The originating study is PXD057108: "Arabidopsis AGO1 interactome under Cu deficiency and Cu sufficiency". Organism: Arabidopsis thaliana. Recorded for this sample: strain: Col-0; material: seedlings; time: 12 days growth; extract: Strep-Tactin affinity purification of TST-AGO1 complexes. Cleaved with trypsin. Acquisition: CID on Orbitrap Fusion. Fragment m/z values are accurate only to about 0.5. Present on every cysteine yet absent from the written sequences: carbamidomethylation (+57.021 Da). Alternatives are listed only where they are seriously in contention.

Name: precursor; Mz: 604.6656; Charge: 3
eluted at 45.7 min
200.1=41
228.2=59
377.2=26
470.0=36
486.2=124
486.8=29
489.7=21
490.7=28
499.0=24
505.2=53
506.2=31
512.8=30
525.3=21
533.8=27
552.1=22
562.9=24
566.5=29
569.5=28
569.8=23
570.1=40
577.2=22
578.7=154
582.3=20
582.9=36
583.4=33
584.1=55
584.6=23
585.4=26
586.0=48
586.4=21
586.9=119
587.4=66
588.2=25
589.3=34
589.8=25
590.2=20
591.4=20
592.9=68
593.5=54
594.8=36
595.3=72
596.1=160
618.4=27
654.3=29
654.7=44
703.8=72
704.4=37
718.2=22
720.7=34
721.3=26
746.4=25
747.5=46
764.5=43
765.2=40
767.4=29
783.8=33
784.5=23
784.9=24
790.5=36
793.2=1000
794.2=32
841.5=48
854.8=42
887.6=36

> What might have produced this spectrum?
NLGSVKLEPQQIQAMR
How sure: 99%
Other possibilities: none close

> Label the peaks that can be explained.
200.1: a2
228.2: b2
377.2: y3
486.2: y8^2
505.2: y4
618.4: y5
746.4: y6
793.2: y14^2
841.5: b8

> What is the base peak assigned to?
What appears at m/z 793.2 is y14^2, namely the last 14 residues (GSVKLEPQQIQAMR), charge 2+.

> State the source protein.
Transcriptional corepressor SEUSS (SEU, Q8W234), residues 195 to 210 (shared; other genes: 3).